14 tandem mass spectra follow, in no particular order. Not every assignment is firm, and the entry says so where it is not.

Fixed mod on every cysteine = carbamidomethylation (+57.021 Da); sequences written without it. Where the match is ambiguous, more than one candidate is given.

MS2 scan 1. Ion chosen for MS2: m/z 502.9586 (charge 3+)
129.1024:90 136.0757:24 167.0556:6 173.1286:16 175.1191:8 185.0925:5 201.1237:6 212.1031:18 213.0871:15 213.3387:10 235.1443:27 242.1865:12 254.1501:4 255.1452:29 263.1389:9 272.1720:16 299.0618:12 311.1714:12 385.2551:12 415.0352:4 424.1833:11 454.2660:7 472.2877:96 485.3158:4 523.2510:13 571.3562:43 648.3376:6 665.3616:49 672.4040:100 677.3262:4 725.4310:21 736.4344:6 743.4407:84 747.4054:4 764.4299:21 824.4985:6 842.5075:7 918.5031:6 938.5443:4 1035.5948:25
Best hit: YNILYALAISLPR 0.30
Fragment ions:
136.0757,immonium Y
175.1191,y1
255.1452,y2-NH3
272.1720,y2
385.2551,y3
472.2877,y4
672.4040,y12(2+)
1035.5948,b9

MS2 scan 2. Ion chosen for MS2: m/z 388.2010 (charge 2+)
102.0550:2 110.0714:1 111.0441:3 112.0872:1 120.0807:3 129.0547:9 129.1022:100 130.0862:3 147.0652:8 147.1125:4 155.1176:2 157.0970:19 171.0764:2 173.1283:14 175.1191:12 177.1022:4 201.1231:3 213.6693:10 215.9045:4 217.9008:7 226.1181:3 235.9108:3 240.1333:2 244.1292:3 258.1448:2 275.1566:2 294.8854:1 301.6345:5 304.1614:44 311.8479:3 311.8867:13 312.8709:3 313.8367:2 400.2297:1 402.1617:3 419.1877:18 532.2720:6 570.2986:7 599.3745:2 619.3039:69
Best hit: GVSIDER 0.80
Fragment ions:
102.0550,immonium E
112.0872,immonium R-NH3
129.1022,a2
157.0970,b2
173.1283,internal-SI-CO
175.1191,y1
201.1231,internal-SI
226.1181,b3-H2O
244.1292,b3
304.1614,y2
402.1617,y3-NH3
419.1877,y3
532.2720,y4
619.3039,y5

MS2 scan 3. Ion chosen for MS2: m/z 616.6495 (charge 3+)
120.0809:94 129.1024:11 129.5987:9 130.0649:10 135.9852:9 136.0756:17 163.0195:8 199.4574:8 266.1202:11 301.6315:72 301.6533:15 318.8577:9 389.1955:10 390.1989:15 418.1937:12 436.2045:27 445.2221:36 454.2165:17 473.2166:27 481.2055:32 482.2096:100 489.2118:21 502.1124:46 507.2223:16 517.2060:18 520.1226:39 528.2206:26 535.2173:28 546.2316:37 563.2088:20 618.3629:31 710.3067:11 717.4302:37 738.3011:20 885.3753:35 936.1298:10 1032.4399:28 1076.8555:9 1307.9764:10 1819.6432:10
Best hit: ADHGDELFFVVGGPFLK 0.90
Chemical formula: C88H126N20O24 | Backbone bonds with an ion: 5 of 16 | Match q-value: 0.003
Fragment ions:
120.0809,immonium F
129.1024,y1-H2O
618.3629,y6
710.3067,a7
717.4302,y7
738.3011,b7
885.3753,b8
1032.4399,b9

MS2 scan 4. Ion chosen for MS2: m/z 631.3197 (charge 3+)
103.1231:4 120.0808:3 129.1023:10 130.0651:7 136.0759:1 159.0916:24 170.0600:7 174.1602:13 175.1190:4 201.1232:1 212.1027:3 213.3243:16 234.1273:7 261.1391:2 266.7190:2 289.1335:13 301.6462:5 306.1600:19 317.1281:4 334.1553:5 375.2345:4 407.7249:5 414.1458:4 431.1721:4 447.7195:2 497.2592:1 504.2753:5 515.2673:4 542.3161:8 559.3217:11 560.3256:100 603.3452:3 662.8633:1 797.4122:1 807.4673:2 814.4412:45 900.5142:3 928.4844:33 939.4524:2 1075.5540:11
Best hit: no reliable match

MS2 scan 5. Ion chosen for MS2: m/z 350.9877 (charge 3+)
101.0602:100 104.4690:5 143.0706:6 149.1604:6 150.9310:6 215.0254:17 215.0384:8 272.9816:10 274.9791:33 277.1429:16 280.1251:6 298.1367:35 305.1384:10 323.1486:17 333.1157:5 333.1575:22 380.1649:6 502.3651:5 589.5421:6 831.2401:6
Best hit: no peptide assigned

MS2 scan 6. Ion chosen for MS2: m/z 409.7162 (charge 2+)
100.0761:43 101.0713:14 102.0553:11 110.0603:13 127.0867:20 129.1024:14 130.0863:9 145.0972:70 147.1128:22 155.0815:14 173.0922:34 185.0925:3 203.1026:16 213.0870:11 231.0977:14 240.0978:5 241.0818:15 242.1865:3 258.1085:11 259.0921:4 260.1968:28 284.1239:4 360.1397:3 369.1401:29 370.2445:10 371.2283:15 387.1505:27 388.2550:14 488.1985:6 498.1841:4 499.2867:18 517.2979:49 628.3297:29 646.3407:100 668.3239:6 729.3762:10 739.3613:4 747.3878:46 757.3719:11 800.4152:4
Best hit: ATEEQLK 0.98
Chemical formula: C34H59N9O14 | Backbone bonds with an ion: 6 of 6 | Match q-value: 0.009
Fragment ions:
101.0713,immonium Q
102.0553,immonium E
129.1024,y1-H2O
130.0863,y1-NH3
145.0972,a2
147.1128,y1
155.0815,b2-H2O
173.0922,b2
203.1026,internal-TE-CO
213.0870,internal-TE-H2O
231.0977,internal-TE
240.0978,internal-EQ-H2O
241.0818,internal-EE-H2O
242.1865,y2-H2O
258.1085,internal-EQ
259.0921,internal-EE
260.1968,y2
284.1239,b3-H2O
360.1397,internal-TEE
369.1401,internal-EEQ-H2O
370.2445,y3-H2O
371.2283,y3-NH3
387.1505,internal-EEQ
388.2550,y3
488.1985,internal-TEEQ
499.2867,y4-H2O
517.2979,y4
628.3297,y5-H2O
646.3407,y5
729.3762,y6-H2O
747.3878,y6

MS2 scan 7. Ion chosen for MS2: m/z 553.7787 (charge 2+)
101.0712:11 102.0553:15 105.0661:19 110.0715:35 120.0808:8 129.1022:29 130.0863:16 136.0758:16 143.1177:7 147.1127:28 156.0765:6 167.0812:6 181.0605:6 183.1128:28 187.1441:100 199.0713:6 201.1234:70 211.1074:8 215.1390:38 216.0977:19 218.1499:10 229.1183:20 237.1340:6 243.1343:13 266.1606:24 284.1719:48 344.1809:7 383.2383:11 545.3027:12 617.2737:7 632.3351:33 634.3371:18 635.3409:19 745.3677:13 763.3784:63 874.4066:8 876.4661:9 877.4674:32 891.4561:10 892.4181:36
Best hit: TLEMSGNNLK 0.95
Chemical formula: C45H79N13O17S | Backbone bonds with an ion: 5 of 9 | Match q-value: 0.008
Fragment ions:
102.0553,immonium E
129.1022,y1-H2O
130.0863,y1-NH3
147.1127,y1
187.1441,a2
215.1390,b2
243.1343,internal-LE
344.1809,b3
545.3027,y5
632.3351,y6
745.3677,y7-H2O
763.3784,y7
874.4066,y8-H2O
892.4181,y8

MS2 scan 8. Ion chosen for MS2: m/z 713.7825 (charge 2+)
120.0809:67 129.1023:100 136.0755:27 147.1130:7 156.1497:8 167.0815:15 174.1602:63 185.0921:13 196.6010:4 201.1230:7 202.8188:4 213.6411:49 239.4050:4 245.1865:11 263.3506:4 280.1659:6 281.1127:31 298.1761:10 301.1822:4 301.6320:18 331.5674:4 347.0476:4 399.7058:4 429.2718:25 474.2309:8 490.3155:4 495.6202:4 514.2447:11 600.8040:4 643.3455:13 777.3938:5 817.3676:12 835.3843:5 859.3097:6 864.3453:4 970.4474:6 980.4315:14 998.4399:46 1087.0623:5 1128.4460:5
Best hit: unknown

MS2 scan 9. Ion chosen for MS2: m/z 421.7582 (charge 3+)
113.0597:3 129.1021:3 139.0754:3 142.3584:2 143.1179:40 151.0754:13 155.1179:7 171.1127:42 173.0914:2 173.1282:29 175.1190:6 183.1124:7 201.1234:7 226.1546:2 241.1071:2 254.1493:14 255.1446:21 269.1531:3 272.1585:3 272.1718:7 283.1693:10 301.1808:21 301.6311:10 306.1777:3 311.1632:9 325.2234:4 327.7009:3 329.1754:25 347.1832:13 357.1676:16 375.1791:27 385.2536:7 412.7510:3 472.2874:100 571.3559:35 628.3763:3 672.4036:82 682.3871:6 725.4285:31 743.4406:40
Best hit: no confident match

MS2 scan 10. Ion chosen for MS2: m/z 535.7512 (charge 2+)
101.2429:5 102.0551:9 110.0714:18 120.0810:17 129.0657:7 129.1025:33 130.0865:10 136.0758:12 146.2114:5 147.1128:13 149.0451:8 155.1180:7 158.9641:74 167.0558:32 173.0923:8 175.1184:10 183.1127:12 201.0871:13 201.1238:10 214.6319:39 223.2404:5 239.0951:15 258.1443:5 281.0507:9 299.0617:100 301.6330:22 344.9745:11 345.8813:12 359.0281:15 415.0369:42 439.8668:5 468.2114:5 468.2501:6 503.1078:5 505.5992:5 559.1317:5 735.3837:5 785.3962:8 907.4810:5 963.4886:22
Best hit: unassigned

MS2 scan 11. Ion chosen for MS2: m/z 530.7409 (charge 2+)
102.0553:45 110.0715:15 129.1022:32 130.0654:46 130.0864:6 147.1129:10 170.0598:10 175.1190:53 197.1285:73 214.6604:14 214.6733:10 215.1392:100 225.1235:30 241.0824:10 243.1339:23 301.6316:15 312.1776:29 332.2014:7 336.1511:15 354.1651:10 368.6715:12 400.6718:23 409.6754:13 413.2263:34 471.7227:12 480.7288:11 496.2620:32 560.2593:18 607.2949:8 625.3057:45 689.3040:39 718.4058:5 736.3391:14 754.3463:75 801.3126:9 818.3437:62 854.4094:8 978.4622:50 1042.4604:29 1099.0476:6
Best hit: ELEEM[Oxidation]THR 0.95
Chemical formula: C42H69N13O17S | Backbone bonds with an ion: 6 of 7 | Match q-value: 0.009
Fragment ions:
102.0553,a1
110.0715,immonium H
175.1190,y1
215.1392,a2
225.1235,b2-H2O
243.1339,b2
312.1776,y2
336.1511,y5-H2O(2+)
354.1651,b3-H2O
400.6718,y6-H2O(2+)
409.6754,y6(2+)
413.2263,y3
496.2620,y4-CH4SO
560.2593,y4
625.3057,y5-CH4SO
689.3040,y5
754.3463,y6-CH4SO
801.3126,y6-NH3
818.3437,y6

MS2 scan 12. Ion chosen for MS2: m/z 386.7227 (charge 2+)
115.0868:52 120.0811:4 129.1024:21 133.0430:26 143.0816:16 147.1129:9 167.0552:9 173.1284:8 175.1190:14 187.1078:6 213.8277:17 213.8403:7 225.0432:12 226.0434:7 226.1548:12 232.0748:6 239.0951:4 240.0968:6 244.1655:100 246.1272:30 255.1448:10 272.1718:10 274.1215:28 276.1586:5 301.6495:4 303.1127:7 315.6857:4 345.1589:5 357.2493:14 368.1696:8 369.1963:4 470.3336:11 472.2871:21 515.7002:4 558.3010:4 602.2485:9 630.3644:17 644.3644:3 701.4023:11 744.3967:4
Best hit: AACLLPK 0.95
Chemical formula: C34H61N9O9S | Backbone bonds with an ion: 6 of 6 | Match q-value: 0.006
Fragment ions:
115.0868,a2
129.1024,y1-H2O
133.0430,immonium C(cam)
143.0816,b2
147.1129,y1
226.1548,y2-H2O
232.0748,internal-AC
244.1655,y2
246.1272,internal-CL-CO
274.1215,internal-CL
303.1127,b3
315.6857,y5(2+)
345.1589,internal-ACL
357.2493,y3
470.3336,y4
630.3644,y5
701.4023,y6

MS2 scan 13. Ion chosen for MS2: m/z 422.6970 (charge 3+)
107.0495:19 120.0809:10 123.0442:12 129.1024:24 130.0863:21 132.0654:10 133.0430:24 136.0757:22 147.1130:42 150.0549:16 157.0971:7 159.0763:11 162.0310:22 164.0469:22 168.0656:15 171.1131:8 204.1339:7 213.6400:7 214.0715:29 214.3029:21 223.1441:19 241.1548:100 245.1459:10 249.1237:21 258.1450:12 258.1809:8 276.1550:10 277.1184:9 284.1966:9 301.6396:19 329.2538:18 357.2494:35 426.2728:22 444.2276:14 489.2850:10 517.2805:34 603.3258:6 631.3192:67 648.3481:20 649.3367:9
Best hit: no peptide assigned

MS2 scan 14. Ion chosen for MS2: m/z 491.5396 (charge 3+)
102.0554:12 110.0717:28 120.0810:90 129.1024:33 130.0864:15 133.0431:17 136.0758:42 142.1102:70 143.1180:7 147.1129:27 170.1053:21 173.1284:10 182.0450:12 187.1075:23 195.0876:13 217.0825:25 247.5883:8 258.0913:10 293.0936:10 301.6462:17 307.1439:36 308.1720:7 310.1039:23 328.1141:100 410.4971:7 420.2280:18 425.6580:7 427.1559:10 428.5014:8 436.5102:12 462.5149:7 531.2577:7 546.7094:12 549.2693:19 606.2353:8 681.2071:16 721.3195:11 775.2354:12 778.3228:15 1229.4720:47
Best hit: no confident match

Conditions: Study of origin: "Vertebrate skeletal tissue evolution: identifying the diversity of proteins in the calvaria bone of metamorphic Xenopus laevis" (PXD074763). Source organism: Xenopus laevis. The enzyme used for digestion was trypsin. The instrument was Q Exactive HF-X. Note that fragments of known charge are reported as if singly charged.